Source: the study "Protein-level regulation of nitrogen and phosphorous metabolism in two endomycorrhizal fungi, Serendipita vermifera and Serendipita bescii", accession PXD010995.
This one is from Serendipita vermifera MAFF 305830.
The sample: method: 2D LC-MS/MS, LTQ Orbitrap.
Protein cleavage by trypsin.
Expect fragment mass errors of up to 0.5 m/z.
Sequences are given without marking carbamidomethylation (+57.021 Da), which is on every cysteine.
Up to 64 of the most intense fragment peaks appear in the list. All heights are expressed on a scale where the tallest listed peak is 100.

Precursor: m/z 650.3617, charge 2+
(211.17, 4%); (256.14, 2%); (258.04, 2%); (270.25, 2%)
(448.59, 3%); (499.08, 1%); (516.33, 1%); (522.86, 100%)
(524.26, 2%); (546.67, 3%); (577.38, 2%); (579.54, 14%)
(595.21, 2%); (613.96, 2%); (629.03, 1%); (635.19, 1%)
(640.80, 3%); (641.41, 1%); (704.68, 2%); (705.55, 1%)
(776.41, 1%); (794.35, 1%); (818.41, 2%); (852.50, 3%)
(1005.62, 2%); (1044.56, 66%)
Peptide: AAIPELQESITK - confident
Modified residues: none; Precursor mass error: +0.5 ppm; Bonds covered: 5 of 11; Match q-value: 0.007; Precursor neutral mass: 1298.709 Da; Residues the ladder does not order: P4-E5, Q7-E8, S9-K12
Identified fragments: y9^2 at 522.86, y9 at 1044.56, y10^2 at 579.54, b8 at 852.50, b6 at 595.21, y7 at 818.41, b3 at 256.14